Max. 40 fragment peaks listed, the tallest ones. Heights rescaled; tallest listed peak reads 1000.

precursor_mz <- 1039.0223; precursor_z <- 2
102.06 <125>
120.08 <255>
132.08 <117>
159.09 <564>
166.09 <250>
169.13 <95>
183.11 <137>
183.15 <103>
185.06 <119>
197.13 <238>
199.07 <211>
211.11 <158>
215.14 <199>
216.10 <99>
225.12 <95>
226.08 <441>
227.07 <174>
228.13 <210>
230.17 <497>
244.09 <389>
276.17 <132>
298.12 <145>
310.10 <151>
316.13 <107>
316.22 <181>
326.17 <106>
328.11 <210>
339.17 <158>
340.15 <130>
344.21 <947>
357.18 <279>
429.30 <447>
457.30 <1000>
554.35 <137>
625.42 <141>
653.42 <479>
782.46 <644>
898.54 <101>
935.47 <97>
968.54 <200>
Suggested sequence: (tmt)-NLPVEWEDTELNELF (confident)
Modifications: a TMT 6/10/11-plex tag on the N-terminus
Precursor mass error: +2.2 ppm
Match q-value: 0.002
Observed mass: 2076.030 Da
Specificity: one end was not made by the enzyme
Stretches of unproven order: E7-L14
Matched peaks: immonium E 102.06, immonium F 120.08, immonium W 159.09, y_1+ 166.09, int(PV-CO) 169.13, int(PV) 197.13, int(NE-CO) 216.10, int(NE-H2O) 226.08, int(LN) 228.13, cleaved tag 230.17, int(NE) 244.09, int(EW-H2O) 298.12, int(EW) 316.13, a_1+ 316.22, int(PVE) 326.17, int(ELN-H2O) 339.17, b_1+ 344.21, int(ELN) 357.18, a_2+ 429.30, b_2+ 457.30, b_3+ 554.35, a_4+ 625.42, b_4+ 653.42, b_5+ 782.46, b_6+ 968.54

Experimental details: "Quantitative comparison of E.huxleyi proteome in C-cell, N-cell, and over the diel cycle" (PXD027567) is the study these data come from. The sample material stems from Emiliania huxleyi. Digestion protease: trypsin. The peptide ions were fragmented by HCD; the mass spectrometer was Q Exactive HF.